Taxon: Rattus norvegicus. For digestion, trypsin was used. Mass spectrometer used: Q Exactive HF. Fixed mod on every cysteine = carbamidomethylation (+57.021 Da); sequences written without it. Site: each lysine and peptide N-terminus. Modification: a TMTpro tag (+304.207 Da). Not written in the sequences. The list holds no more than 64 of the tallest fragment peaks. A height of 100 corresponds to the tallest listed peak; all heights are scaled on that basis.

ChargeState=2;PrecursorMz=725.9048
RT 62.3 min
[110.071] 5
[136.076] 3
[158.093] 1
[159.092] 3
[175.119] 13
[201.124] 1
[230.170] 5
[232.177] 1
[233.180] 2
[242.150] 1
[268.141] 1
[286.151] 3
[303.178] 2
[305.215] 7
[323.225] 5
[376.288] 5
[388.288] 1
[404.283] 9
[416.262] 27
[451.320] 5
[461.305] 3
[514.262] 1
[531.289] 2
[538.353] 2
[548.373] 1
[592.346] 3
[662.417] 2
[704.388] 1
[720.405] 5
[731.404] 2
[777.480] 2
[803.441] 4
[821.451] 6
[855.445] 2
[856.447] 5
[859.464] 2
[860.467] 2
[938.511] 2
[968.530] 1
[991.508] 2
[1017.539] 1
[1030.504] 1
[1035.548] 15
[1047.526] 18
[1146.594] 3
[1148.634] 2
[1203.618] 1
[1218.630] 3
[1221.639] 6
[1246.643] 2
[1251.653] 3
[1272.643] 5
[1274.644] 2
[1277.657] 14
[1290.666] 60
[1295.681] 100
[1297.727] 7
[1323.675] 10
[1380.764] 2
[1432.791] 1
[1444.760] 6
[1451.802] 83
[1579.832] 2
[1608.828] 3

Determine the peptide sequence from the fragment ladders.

The precursor has m/z 725.9048 and charge 2+, which gives a neutral mass of 1449.795 Da.

Stepping through the y ions from the C-terminus, beginning from water plus a proton (19.018):
y1 175.119: +156.101 = R
y2 303.178: +128.059 = Q
y3 416.262: +113.084 = L/I
y4 531.289: +115.027 = D
y6 731.404: +200.115 = tentatively L/I + S, or T + V, order unknown
y ion 859.464: +128.060 = tentatively Q, or A + G, order unknown
y ion 1047.526: +188.062 = tentatively G + M, or S + T, order unknown
From the final y ion to the whole peptide (MH+): 403.28 = V with the terminal +304.21

b ladder, read from the N-terminal end, beginning with a proton (1.007):
b1 404.283: +403.276 = V with the terminal +304.21
b2 461.305: +57.022 = G
b3 592.346: +131.041 = M
b ion 720.405: +128.059 = tentatively Q, or A + G, order unknown
b ion 821.451: +101.046 = T
b ion 1035.548: +214.097 = tentatively D + V, order unknown
b ion 1148.634: +113.086 = L/I
Going from the last b ion to the whole peptide (MH+ minus water): 284.16 = tentatively Q + R, order unknown

b 821.451 plus y 531.289 differs from the neutral mass plus two protons by 99.07 = V

From these steps alone: VGM[128.059]TVDLQR. L is written for L/I.

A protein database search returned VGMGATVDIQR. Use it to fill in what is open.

GA accounts for the 128.059 gap (calc. 128.059).
Peptide mass: 1449.793 Da (calculated).

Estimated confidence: firm
Peak assignments:
mz,ion
175.119,y1
303.178,y2
416.262,y3
531.289,y4
731.404,y6
859.464,y8
1047.526,y10
404.283,b1
461.305,b2
592.346,b3
720.405,b5
821.451,b6
1035.548,b8
1148.634,b9
158.093,y1-NH3
286.151,y2-NH3
514.262,y4-NH3
1030.504,y10-NH3
803.441,b6-H2O
1017.539,b8-H2O
376.288,a1
305.215,tag ion
860.467,y8 isotope